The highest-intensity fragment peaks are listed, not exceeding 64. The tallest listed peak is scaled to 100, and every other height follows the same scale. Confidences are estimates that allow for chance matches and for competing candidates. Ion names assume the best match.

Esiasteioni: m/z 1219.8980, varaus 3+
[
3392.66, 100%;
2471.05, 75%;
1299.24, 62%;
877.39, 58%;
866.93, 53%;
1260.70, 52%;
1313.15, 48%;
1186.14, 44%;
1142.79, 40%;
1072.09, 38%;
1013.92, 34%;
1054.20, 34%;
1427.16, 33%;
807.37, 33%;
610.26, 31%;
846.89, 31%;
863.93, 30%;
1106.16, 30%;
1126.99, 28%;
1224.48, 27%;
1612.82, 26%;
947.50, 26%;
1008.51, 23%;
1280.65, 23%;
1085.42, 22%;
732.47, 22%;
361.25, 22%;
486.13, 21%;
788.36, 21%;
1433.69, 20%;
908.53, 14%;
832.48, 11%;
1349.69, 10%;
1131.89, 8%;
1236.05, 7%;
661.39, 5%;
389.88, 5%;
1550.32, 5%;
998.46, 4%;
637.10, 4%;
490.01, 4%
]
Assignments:
y3 361.25
b8-H2O 788.36
y8 832.48
b9 877.39
y9 947.50
Proposed peptide: FGSNDATIAYDSQEEVYTQMFAELDTAVAELTK
Estimated confidence: about even

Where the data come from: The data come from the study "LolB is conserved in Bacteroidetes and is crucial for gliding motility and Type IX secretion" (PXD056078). Organism of origin: Flavobacterium johnsoniae. The digest was prepared with trypsin. Mass spectrometer used: timsTOF Pro.